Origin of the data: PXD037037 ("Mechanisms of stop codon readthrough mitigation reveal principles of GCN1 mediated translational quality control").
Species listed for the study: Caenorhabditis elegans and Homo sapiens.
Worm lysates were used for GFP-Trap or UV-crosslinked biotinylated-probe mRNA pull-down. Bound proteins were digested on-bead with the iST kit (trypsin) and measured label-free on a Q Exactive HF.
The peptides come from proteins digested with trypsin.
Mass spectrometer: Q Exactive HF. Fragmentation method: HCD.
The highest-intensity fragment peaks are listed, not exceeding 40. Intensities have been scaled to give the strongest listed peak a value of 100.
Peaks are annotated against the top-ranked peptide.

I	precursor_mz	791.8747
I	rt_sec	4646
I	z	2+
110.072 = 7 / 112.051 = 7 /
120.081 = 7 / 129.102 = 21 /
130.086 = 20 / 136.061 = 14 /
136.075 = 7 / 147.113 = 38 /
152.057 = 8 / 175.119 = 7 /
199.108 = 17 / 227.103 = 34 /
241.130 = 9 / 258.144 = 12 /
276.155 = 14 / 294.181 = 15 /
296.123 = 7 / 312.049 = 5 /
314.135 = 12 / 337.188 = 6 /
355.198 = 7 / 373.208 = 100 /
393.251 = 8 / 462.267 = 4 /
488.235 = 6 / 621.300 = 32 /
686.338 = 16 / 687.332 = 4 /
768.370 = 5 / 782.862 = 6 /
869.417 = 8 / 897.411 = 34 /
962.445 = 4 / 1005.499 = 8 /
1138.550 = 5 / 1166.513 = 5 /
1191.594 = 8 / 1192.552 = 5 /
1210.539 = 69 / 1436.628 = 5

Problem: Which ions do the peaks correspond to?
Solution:
y1+ +K 147.11
y2+ +E 276.16
y3+ +P 373.21
y4+ +D 488.24
y6+ +PT 686.34
y8+ +FE 962.45
b5+ 621.30
b6+ +F 768.37
b7+ +E 897.41
b10+ +PTD 1210.54
b12+ +PE 1436.63
y1-H2O+ 129.10
y1-NH3+ 130.09
y2-H2O+ 258.14
y3-H2O+ 355.20
b2-NH3+ 241.13
a7+ 869.42
parent-H2O++ 782.86
internal-PT 199.11
internal-EP 227.10
internal-PTD-H2O 296.12
internal-PTD 314.14
immonium F 120.08

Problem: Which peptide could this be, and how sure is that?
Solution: TRTFDFEPTDPEK (high)

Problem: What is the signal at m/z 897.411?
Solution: The signal at m/z 897.411 corresponds to b7+, namely the first 7 residues (TRTFDFE), charge 1+.

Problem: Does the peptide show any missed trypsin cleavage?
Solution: 1 skipped, after R2.

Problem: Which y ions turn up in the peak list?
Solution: y1, y2, y3, y4, y6 and y8.

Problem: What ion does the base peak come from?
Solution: m/z 373.208 is assigned as y3+, that is, the last 3 residues (PEK), charge 1+.